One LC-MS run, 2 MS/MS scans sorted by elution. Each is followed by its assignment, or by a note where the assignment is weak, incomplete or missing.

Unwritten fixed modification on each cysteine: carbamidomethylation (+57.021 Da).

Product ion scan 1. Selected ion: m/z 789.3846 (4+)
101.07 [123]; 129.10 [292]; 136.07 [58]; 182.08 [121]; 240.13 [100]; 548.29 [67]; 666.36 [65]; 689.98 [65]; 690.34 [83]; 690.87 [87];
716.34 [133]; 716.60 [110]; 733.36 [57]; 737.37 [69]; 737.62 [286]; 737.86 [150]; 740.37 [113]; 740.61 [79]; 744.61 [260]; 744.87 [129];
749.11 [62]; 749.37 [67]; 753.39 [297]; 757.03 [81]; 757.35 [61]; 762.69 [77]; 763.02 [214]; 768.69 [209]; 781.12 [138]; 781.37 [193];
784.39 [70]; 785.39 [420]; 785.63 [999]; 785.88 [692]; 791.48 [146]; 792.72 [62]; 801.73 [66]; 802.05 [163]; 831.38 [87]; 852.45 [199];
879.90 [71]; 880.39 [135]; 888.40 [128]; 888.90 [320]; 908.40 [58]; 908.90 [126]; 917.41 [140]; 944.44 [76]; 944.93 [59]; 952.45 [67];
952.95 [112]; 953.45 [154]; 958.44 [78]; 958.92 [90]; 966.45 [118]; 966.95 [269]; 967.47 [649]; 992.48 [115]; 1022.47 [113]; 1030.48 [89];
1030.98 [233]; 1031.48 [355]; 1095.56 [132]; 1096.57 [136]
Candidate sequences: {"QSSSTEERRLHYGEN(deam)GVQKDVSQRSIY": "60%", "Q(deam)SSSTEERRLHYGENGVQKDVSQRSIY": "10%"}
Measured neutral mass: 3153.509 Da
Peak annotations (best match):
182.08 y1 +Y
666.36 y5
753.39 y6 +S
852.45 y7 +V
548.29 y9^2+ +KD
737.86 b12^2+
888.40 b15^2+ +GEN(deam)
966.45 b17^2+ +GV
1030.48 b18^2+ +Q
757.35 b13-H2O^2+
879.90 b15-NH3^2+
908.40 b16-NH3^2+
101.07 a1
136.07 imm(Y)
966.95 b17^2+ iso1

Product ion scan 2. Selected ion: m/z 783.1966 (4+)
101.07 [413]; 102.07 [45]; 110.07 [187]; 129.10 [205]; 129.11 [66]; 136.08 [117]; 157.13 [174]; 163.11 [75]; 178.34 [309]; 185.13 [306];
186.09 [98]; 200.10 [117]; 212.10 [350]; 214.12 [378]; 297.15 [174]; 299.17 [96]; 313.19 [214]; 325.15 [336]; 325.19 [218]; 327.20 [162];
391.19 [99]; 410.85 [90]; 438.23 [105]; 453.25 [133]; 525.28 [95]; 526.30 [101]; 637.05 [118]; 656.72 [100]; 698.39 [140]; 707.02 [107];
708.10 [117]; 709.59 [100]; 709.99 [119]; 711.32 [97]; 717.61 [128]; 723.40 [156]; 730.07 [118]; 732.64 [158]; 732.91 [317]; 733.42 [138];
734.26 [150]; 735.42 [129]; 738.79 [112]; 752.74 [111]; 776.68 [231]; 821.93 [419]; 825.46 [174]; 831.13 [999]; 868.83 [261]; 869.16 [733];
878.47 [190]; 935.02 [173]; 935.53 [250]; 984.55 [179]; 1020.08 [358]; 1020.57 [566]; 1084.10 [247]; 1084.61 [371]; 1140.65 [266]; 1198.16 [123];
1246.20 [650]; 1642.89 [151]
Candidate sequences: {"IAQGGVLPNIQAVLLPKKTESHHHKAQSK": "90%"}
Formula: C139H233N43O39
Theoretical neutral mass: 3128.7571 Da
Share of listed intensity explained: 58%
Backbone bonds with an ion: 12 of 28
Measured neutral mass: 3128.757 Da
Peak annotations:
698.39 y6
1642.89 y14
821.93 y14^2+
878.47 y15^2+ +L
935.02 y16^2+ +L
984.55 y17^2+ +V
1020.08 y18^2+ +A
1084.10 y19^2+ +Q
1140.65 y20^2+ +I
1246.20 y22^2+ +PN
831.13 y22^3+
868.83 y23^3+ +L
185.13 b2 +IA
313.19 b3 +Q
526.30 b6 +GGV
129.10 y1-H2O
157.13 a2
214.12 int GGV
299.17 int QAV
325.19 int LPN
327.20 int GGVL
453.25 int PNIQ
101.07 imm(Q)
110.07 imm(H)
102.07 imm(Q) iso1
869.16 y23^3+ iso1
1084.61 y19^2+ iso1

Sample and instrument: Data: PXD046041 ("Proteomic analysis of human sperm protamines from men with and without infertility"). The sample was obtained from Homo sapiens. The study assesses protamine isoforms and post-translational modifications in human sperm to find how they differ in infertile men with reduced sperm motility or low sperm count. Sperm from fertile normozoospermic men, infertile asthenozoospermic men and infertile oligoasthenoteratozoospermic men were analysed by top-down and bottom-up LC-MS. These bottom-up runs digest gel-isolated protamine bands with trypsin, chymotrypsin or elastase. Protease for the digest: chymotrypsin. The spectra were recorded on Orbitrap Fusion Lumos.